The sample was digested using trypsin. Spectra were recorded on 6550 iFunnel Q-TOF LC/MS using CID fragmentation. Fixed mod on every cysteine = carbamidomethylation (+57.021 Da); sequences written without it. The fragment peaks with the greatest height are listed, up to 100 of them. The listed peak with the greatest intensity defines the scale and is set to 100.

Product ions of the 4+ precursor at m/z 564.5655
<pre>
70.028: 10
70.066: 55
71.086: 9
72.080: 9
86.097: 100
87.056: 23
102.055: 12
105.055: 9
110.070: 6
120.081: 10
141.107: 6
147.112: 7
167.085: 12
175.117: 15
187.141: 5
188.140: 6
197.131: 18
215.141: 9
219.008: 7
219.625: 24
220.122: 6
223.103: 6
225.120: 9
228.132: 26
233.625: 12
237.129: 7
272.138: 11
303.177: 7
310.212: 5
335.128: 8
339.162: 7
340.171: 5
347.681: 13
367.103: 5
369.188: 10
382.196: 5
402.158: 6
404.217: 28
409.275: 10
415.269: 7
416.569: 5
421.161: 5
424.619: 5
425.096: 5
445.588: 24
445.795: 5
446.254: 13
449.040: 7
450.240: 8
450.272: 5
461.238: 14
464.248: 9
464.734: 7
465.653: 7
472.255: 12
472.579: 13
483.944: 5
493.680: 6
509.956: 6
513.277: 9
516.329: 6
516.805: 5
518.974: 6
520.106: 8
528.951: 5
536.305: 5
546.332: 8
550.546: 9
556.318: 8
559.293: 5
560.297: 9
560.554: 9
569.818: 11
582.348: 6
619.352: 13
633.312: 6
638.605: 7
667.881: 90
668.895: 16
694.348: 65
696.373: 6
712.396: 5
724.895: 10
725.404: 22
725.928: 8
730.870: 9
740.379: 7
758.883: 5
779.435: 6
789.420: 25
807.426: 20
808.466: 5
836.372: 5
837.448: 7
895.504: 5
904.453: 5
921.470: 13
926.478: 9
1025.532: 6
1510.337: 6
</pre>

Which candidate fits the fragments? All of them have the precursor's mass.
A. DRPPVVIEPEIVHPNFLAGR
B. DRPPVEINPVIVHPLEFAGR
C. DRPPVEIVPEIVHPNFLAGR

Answer: B

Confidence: confident
Fragment matches:
* 175.117 = y1
* 303.177 = y3
* 450.240 = y4
* 789.420 = y7
* 926.478 = y8
* 1025.532 = y9
* 513.277 = y9++
* 569.818 = y10++
* 619.352 = y11++
* 667.881 = y12++
* 445.588 = y12+++
* 724.895 = y13++
* 895.504 = y16++
* 272.138 = b2
* 369.188 = b3
* 233.625 = b4++
* 694.348 = b6
* 347.681 = b6++
* 807.426 = b7
* 404.217 = b7++
* 921.470 = b8
* 461.238 = b8++
* 559.293 = b10++
* 837.448 = y15-NH3++
* 339.162 = b6-NH3++
* 904.453 = b8-NH3
* 725.404 = b13-NH3++
* 779.435 = a7
* 560.297 = prec-NH3++++
* 228.132 = int(IN)
* 310.212 = int(PVI)
* 409.275 = int(PVIV)
* 536.305 = int(PPVEI)
* 70.066 = P immonium
* 72.080 = V immonium
* 86.097 = L/I immonium
* 87.056 = N immonium
* 102.055 = E immonium
* 110.070 = H immonium
* 120.081 = F immonium